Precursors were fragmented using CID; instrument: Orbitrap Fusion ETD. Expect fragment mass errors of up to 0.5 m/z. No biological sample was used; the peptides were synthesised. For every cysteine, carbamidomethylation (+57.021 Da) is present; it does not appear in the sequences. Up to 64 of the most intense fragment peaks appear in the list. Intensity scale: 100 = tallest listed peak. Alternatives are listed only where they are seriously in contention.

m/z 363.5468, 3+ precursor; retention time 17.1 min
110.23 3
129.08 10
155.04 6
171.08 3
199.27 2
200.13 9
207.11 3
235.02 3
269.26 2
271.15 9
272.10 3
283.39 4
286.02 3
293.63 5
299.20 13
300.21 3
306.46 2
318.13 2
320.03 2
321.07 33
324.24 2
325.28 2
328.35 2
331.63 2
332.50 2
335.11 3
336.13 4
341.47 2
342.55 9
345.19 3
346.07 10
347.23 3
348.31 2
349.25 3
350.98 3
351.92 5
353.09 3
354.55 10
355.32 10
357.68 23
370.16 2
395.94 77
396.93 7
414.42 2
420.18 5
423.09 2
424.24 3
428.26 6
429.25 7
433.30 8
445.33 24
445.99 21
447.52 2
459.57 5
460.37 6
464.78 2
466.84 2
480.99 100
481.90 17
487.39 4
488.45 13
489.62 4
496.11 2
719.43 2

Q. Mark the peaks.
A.
- 480.99: y10²⁺
- 395.94: y8²⁺
- 321.07: y10³⁺
- 445.33: y9²⁺
- 357.68: p-H2O³⁺
- 299.20: b4
- 129.08: b2
- 200.13: b3
- 271.15: a4
- 428.26: y4
- 370.16: b5
- 719.43: y7

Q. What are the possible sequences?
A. GAAVAPGHPLAK, probability 0.99